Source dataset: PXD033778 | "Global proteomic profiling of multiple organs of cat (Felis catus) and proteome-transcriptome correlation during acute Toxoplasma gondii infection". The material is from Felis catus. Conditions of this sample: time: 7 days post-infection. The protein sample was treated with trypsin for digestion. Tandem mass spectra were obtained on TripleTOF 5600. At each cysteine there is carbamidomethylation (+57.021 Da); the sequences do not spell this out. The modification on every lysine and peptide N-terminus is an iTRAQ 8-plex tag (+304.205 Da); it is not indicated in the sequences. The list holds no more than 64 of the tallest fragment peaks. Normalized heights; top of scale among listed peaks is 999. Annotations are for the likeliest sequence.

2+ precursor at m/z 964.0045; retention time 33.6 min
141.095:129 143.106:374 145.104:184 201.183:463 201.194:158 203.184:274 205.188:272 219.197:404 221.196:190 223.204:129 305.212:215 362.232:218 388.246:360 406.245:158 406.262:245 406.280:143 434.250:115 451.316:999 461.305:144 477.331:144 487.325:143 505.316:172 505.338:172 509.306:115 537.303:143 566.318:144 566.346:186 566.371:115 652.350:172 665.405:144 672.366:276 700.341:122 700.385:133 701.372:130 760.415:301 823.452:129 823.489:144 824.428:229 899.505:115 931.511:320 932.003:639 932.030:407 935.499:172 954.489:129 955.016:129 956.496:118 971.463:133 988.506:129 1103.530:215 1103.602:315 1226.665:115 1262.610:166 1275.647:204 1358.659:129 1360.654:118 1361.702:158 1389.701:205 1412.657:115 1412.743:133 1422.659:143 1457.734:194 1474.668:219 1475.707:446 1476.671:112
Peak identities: 305.212: whole tag; 406.262: b1; 451.316: y1; 477.331: a2; 487.325: b2-H2O; 505.338: b2; 566.346: y2; 665.405: y3; 760.415: b5-CH4SO; 824.428: b5; 899.505: y5; 932.003: precursor-CH4SO²⁺; 955.016: precursor-H2O²⁺; 971.463: b6; 1103.602: y7; 1262.610: b9; 1275.647: y9; 1476.671: b11
Best hit: TVM(ox)GDFGSFVDK
Match confidence: firm, 99%
Mods: oxidation on M3
Elemental formula: C72[13C]14H135N19[15N]2O26S
Precursor mass error: -3.8 ppm
Intensity explained: 34%
Bonds covered: 9 of 11
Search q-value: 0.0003
Precursor neutral mass: 1925.994 Da
Stretches of unproven order: G4-D5, S8-F9